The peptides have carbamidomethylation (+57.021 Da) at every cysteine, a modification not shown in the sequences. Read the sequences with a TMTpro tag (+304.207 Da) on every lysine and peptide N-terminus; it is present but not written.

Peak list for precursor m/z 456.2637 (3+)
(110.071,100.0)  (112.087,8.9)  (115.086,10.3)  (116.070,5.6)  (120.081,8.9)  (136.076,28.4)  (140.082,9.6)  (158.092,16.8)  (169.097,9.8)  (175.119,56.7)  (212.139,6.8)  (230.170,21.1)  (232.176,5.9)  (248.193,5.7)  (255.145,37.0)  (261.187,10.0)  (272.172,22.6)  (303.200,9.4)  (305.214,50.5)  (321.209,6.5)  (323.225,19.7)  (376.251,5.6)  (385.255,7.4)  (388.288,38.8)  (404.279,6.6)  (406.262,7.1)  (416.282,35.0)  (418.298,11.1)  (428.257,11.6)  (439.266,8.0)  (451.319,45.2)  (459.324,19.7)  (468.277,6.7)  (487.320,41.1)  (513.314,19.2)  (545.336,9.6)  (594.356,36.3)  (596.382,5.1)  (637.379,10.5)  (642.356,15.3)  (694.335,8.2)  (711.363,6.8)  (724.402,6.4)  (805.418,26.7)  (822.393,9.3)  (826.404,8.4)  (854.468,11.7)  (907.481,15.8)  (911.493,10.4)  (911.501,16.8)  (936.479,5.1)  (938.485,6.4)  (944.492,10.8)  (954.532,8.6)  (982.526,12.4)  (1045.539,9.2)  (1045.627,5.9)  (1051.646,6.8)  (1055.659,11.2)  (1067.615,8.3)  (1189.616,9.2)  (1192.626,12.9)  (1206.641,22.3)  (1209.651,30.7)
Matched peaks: 175.119 y(1) +R | 272.172 y(2) +P | 385.255 y(3) +L | 513.314 y(4) +Q | 642.356 y(5) +E | 805.418 y(6) +Y | 406.262 b(1) +T | 854.468 b(4) +RYE | 982.526 b(5) +Q | 158.092 y(1)-NH3 | 255.145 y(2)-NH3 | 944.492 y(7)-NH3 | 545.336 b(2)-NH3 | 954.532 a(5) | 112.087 immonium R-NH3 | 136.076 immonium Y | 305.214 cleaved tag
Best candidate: TRYEQLPR
Est. probability: 99%
Formula: C54[13C]7H100N16[15N]2O17
Theoretical neutral mass: 1365.7689 Da
Mass error: +0.2 ppm
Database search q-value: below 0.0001
From protein: Tight junction protein 1 (Tjp1, P39447)
Location: 1143-1150
Neutral mass: 1365.769 Da

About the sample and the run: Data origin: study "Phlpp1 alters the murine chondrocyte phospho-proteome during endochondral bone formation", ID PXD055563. Sample organism: Mus musculus. The sample: material: chondrocytes; extract: total protein (unenriched); fraction: 09. The protease here was trypsin. Instrument | Orbitrap Fusion Lumos.